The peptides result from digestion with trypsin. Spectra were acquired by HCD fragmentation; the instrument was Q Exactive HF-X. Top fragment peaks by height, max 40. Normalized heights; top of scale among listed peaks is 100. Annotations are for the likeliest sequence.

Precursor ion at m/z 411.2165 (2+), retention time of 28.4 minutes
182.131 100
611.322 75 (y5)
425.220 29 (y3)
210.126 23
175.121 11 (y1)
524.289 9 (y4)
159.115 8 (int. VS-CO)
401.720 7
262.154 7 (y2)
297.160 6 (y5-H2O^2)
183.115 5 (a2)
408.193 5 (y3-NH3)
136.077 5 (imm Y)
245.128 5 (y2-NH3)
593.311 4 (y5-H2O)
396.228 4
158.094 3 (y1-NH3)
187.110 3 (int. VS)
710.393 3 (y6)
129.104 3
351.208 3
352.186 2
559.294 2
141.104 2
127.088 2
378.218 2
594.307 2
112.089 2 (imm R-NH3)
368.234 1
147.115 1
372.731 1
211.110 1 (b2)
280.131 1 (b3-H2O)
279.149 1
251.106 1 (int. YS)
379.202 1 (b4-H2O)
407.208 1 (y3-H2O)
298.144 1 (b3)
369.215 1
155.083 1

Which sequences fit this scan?
(pyro)-QVSVYSR
Match confidence: high, 99%
Other possibilities: -

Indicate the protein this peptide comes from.
Large ribosomal subunit protein bL27 (rpmA, A0AB35FXE5, Leuconostoc gelidum), residues 86 to 92; it is shared, with other genes numbering 1.

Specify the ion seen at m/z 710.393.
Peak m/z 710.393 -> y6: the last 6 residues (VSVYSR), charge 1+.

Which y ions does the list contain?
y1, y2, y3, y4, y5 and y6.

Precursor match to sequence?
Theoretical m/z = 411.2112, thus error = +12.8 ppm.